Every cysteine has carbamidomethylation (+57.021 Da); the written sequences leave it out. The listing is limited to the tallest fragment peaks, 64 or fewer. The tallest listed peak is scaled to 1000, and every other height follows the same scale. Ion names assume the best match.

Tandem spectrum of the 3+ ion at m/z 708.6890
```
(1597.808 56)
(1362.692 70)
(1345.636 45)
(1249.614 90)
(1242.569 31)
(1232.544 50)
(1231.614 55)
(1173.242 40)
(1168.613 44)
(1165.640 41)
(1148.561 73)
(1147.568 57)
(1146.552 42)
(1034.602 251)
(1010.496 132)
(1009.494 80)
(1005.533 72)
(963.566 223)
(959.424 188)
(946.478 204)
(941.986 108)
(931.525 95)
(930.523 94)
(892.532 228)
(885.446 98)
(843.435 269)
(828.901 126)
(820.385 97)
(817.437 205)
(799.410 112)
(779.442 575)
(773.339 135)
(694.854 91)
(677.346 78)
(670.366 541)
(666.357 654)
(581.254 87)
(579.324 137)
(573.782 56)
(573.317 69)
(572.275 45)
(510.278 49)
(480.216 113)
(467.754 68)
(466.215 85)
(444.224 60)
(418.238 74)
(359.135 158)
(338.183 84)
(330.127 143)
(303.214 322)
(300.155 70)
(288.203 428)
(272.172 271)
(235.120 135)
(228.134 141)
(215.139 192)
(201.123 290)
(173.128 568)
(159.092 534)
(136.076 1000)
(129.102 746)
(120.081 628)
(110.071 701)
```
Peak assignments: 338.183 y2 +YR; 579.324 y4 +LQ; 666.357 y5 +S; 779.442 y6 +I; 892.532 y7 +L; 963.566 y8 +A; 1034.602 y9 +A; 1165.640 y10 +M; 773.339 b7; 959.424 b8 +W; 480.216 b8++; 581.254 b10++ +MA; 1232.544 b11 +A; 1345.636 b12 +L; 1010.496 y17-NH3++; 136.076 imm Y; 159.092 imm W
Candidate peptides:
  SAEEKNNWMAALISLQYR, 99%
Modified residues: none
Monoisotopic mass: 2123.0470 Da
Precursor error: -0.8 ppm
Share of listed intensity explained: 36%
Bonds covered: 9 of 17
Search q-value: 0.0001
Measured neutral mass: 2123.045 Da

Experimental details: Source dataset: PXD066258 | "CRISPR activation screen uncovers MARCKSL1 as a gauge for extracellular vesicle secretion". Sample: Homo sapiens. The digestion used trypsin. Fragmentation was done with HCD.